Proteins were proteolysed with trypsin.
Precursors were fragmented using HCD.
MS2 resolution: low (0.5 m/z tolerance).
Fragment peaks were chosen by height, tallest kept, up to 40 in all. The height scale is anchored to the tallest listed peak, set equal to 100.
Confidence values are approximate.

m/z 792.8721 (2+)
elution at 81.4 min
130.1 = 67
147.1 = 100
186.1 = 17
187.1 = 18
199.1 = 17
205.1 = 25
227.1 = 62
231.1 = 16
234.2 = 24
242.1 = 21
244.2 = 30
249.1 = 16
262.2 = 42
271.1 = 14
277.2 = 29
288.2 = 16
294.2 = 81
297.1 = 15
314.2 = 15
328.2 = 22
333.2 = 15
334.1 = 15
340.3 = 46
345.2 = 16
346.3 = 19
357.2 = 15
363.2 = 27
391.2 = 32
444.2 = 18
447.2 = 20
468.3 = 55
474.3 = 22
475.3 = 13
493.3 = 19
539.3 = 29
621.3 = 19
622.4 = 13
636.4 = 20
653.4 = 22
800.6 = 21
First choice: FGGEFTPELQANFQ - 50%
Observed mass: 1583.730 Da
Labelled peaks:
130.1 → y1-NH3
147.1 → y1
187.1 → b2-H2O
205.1 → b2
234.2 → a3
244.2 → b3-H2O
262.2 → b3
277.2 → y2-NH3
294.2 → y2
363.2 → a4
391.2 → b4
621.3 → b6-H2O